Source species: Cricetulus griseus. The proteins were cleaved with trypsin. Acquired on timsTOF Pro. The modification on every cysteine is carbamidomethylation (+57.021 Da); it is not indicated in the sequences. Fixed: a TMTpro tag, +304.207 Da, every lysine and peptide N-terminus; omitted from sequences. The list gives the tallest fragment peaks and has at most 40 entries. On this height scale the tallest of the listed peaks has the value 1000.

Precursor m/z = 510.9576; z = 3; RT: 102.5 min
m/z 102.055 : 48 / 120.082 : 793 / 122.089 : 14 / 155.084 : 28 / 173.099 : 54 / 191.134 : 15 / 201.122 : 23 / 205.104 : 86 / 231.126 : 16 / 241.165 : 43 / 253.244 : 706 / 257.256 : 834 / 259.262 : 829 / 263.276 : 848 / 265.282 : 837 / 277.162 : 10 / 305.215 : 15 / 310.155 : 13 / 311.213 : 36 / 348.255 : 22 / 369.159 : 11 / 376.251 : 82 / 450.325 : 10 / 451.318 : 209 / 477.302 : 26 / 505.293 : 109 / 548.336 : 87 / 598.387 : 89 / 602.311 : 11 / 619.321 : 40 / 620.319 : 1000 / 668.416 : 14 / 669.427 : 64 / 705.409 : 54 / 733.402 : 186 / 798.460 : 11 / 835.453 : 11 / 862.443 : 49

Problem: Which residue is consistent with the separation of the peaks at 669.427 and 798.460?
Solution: The difference is 129.033, which corresponds to glutamate (E), residue mass 129.043.

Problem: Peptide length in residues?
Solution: A total of 8 residues.

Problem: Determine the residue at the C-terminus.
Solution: Lysine, symbol K.

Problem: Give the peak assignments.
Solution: 451.318 is y1 | 598.387 is y2 | 669.427 is y3 | 798.460 is y4 | 376.251 is b1 | 505.293 is b2 | 620.319 is b3 | 733.402 is b4 | 862.443 is b5 | 602.311 is b3-H2O | 348.255 is a1 | 477.302 is a2 | 705.409 is a4 | 102.055 is immonium E | 120.082 is immonium F | 305.215 is tag ion

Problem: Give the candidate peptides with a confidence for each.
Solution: AEDIEAFK, probability 0.99

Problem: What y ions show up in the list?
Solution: y1, y2, y3 and y4.

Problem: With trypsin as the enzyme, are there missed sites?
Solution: No missed sites.